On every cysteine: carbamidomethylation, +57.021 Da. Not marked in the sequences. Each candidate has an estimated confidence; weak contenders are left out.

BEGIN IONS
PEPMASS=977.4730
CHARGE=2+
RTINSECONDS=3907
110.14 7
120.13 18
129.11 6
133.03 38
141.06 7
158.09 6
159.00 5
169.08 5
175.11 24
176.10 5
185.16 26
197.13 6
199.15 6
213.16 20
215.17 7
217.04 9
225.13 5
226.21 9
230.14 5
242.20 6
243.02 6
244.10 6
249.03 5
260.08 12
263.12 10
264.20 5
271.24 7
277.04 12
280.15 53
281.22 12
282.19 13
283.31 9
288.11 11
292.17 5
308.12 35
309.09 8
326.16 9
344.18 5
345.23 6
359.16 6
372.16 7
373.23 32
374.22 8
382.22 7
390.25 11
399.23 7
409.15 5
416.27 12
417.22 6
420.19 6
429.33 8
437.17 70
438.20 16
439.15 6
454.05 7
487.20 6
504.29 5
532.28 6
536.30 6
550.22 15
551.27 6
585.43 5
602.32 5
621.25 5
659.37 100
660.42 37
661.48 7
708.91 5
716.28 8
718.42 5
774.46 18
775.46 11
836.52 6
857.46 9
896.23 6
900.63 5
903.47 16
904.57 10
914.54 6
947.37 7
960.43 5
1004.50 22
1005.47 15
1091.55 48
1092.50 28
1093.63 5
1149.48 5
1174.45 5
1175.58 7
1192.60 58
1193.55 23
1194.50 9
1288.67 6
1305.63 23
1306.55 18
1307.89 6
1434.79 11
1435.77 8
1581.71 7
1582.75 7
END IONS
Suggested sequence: LVCFELTSTEDGWQLR
How sure: high
Other contenders: none found
PTMs: only the fixed ones
Elemental formula: C86H132N22O28S
Precursor error: +0.6 ppm
Intensity explained: 51%
Cleavages seen: 14 of 15
Protein's organism: Mus musculus
Observed mass: 1952.931 Da
Stretches of unproven order: L1-V2
Peak annotations:
ion	m/z
y1	175.11
y2	288.11
y3	416.27
y4	602.32
y5	659.37
y6	774.46
y7	903.47
y8	1004.50
y9	1091.55
y10	1192.60
y11	1305.63
y12	1434.79
y13	1581.71
b2	213.16
b3	373.23
y1-NH3	158.09
y2-NH3	271.24
y3-NH3	399.23
y4-NH3	585.43
y10-NH3	1175.58
y11-NH3	1288.67
a2	185.16
a3	345.23
a5	621.25
immonium F	120.13
b3 isotope	374.22
y5 isotope	660.42
y6 isotope	775.46
y7 isotope	904.57
y8 isotope	1005.47
y9 isotope	1092.50
y10 isotope	1193.55
y11 isotope	1306.55
y12 isotope	1435.77
y13 isotope	1582.75

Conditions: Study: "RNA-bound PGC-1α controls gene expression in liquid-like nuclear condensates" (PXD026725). Sample from Mus musculus. Proteins were cut into peptides with trypsin. Fragments were measured at unit resolution, so match them within 0.5 m/z.